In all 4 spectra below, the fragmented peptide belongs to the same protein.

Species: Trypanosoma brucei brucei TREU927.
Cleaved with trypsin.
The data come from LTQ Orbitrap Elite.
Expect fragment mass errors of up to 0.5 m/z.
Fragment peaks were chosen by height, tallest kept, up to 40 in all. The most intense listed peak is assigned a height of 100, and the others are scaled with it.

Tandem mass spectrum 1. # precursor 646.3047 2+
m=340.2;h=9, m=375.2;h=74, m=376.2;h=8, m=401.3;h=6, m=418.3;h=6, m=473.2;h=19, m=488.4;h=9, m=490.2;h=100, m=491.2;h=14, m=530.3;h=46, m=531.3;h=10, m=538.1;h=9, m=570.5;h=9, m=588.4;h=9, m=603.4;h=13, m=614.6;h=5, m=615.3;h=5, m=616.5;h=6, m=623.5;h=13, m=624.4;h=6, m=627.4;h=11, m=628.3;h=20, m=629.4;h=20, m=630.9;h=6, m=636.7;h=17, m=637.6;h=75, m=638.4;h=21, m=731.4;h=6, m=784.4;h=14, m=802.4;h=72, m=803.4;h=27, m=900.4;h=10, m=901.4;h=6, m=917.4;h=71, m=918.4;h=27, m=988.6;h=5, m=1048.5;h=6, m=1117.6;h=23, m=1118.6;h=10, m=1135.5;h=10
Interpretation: RSMDLQADAER (confidence 99%)
Identified fragments: y3 or b3 (375.2) | b4-NH3 or y4-NH3 (473.2) | b4 or y4 (490.2) | b5 (603.4) | precursor-H2O²⁺ (637.6) | b6 (731.4) | b7-H2O or y7-H2O (784.4) | y7 (802.4) | y7 M+1 (803.4) | b8-NH3 or y8-NH3 (900.4) | y8 (917.4) | y8 M+1 (918.4) | b9 (988.6) | y9 (1048.5) | b10 (1117.6) | b10 M+1 (1118.6) | y10 (1135.5)

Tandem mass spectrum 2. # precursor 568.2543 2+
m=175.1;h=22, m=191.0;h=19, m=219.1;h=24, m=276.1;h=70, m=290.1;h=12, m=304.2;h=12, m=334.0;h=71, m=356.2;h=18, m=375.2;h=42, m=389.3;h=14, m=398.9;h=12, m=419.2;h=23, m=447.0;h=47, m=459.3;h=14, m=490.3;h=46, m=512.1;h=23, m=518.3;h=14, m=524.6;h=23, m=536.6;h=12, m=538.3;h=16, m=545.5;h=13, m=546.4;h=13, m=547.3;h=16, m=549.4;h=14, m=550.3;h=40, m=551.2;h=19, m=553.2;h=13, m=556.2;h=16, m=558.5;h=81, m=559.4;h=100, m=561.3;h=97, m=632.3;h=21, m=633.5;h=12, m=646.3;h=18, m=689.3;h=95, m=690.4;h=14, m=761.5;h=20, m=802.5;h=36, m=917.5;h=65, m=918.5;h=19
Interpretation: SMDLQADAER (confidence 99%)
Identified fragments: y1 (175.1) | a2 (191.0) | b2 (219.1) | y2 (304.2) | b3 (334.0) | y3 (375.2) | a4 (419.2) | y8²⁺ (459.3) | y4 (490.3) | a5 (547.3) | precursor-H2O²⁺ (559.4) | y5 (561.3) | b6 (646.3) | y6 (689.3) | y6 M+1 (690.4) | y7 (802.5) | y8 (917.5) | y8 M+1 (918.5)

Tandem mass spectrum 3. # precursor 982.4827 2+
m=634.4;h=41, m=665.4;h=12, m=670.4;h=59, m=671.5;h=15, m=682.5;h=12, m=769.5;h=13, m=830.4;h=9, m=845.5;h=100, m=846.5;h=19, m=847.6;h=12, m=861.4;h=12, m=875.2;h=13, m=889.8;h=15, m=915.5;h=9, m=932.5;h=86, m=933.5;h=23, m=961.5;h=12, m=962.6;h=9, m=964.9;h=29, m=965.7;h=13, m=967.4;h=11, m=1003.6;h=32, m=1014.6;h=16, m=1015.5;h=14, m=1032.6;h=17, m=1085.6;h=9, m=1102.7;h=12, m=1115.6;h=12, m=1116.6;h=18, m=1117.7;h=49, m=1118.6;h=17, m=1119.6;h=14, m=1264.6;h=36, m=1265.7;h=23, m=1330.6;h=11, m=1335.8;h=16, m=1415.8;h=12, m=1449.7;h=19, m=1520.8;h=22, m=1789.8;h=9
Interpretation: SVGTVANAFNASPNPQSFR (confidence 99%)
Identified fragments: y5 (634.4) | b8-H2O (682.5) | b9-NH3 (830.4) | y7 (845.5) | y7 M+1 (846.5) | y17²⁺ (889.8) | y8-NH3 (915.5) | y8 (932.5) | y8 M+1 (933.5) | b10 (961.5) | b10 M+1 (962.6) | y9 (1003.6) | b11-H2O (1014.6) | b11 (1032.6) | y10 (1117.7) | y10 M+1 (1118.6) | y11 (1264.6) | y11 M+1 (1265.7) | b14 (1330.6) | y12 (1335.8) | y13 (1449.7) | y14 (1520.8) | b18 (1789.8)

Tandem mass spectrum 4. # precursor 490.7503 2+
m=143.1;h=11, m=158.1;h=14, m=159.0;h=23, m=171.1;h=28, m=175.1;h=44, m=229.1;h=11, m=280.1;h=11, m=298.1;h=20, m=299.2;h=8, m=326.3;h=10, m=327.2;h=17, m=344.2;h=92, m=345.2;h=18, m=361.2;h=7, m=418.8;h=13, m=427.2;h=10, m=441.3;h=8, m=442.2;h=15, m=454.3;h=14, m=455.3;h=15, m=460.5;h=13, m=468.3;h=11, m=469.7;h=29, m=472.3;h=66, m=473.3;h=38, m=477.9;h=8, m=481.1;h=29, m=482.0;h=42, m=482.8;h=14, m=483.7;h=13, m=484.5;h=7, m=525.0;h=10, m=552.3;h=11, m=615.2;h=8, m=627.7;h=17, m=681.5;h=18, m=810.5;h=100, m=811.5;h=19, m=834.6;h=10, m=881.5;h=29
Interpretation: VAEEYIEK (confidence 99%)
Identified fragments: a2 (143.1) | b2 (171.1) | y7²⁺ (441.3) | precursor-H2O²⁺ (482.0) | y4 (552.3) | y5 (681.5) | y6 (810.5) | y6 M+1 (811.5) | b7 (834.6) | y7 (881.5)

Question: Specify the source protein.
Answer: Stomatin-like protein, putative (Tb05.29K2.700, Q57VW1).

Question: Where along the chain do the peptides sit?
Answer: RSMDLQADAER (330-340), SMDLQADAER (331-340), SVGTVANAFNASPNPQSFR (399-417), VAEEYIEK (424-431).

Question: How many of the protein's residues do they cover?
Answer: 38 of 531 amino acid residues (7%).